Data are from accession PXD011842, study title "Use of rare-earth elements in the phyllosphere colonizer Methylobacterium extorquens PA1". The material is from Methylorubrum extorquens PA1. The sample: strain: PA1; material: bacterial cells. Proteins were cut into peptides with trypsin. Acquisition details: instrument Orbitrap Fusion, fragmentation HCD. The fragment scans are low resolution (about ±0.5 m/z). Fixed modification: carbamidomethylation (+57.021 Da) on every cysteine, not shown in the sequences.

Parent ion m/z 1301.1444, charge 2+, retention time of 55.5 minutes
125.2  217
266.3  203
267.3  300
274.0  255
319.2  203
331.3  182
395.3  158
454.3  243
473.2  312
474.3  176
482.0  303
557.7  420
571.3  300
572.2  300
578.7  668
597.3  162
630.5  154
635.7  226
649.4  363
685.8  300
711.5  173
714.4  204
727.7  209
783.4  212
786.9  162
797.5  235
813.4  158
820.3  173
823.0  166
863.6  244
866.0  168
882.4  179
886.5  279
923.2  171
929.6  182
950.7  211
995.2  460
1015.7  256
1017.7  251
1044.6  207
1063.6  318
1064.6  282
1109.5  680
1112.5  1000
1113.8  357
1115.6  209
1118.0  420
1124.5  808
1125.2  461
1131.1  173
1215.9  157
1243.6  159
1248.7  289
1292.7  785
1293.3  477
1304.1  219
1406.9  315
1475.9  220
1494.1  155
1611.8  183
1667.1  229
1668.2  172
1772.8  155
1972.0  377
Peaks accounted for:
- 274.0: y2
- 571.3: y5
- 1406.9: y12
- 1475.9: y13-H2O
- 597.3: b5-NH3
- 783.4: b7-NH3
- 473.2: a4
- 886.5: a8
Likeliest peptide: IWNSLSVNGHSDQVQHDLPAEVR
Chance of being right: 90%
Modified residues: none
Calculated mass: 2600.2732 Da
Precursor mass error: +0.4 ppm
Species: Methylorubrum extorquens
Stretches of unproven order: I1-S11, D12-L18, P19-E21, V22-R23